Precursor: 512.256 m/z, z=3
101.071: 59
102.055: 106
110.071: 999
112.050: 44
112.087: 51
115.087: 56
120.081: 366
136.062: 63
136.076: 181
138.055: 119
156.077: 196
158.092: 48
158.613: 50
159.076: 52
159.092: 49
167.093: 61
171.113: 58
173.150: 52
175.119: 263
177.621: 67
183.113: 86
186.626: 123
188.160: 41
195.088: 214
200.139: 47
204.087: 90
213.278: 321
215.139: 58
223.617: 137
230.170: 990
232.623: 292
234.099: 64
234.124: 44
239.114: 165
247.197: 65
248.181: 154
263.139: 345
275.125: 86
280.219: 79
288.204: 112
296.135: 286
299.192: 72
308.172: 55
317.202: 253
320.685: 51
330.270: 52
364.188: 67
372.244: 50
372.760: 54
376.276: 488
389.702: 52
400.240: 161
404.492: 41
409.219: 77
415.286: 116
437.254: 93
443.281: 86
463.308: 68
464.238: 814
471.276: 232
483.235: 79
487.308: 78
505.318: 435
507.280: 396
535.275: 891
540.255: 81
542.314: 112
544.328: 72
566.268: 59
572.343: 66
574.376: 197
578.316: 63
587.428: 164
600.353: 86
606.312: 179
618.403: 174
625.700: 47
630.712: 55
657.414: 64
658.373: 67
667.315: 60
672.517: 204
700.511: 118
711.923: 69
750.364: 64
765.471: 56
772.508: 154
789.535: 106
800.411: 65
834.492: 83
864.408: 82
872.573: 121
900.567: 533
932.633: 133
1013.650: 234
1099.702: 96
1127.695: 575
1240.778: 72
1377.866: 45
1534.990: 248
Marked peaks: 263.139 -> y2; 364.188 -> y3; 317.202 -> b1; 464.238 -> b2; 535.275 -> b3; 606.312 -> b4; 750.364 -> b6; 864.408 -> b7; 483.235 -> y4-18; 540.255 -> y5-18; 400.240 -> b2-64; 471.276 -> b3-64; 542.314 -> b4-64; 800.411 -> b7-64; 507.280 -> a3; 578.316 -> a4; 296.135 -> internal GHT; 308.172 -> internal LGH; 409.219 -> internal LGHT; 110.071 -> H immonium; 120.081 -> F immonium; 230.170 -> intact tag
Top candidate: (+229.16)-SM(+15.99)AASGNLGHTPF
Chance of being right: 99%
PTMs: a TMT 6/10/11-plex tag on the N-terminus and oxidation on M2
Elemental formula: C63[13C]4H104N17[15N]O21S
Calculated monoisotopic mass: 1533.7449 Da
Cleavages seen: 8 of 12
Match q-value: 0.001
Protein match: Cytochrome b-c1 complex subunit 2, mitochondrial (UQCRC2, P22695)
Protein positions: 437-449
Species: Homo sapiens
Residues the ladder does not order: S5-G6, L8-H10, P12-F13

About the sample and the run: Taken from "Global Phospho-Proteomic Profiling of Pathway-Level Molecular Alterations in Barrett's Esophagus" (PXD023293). The biological material was derived from Homo sapiens. Sample details: material: esophageal biopsy; multiplexed: Barrett's esophagus, paired adjacent normal and non-Barrett's control biopsies. Cleaved with trypsin. Tandem mass spectra were obtained on Q Exactive HF-X. Charge deconvolution was applied to those fragments whose charge was readable.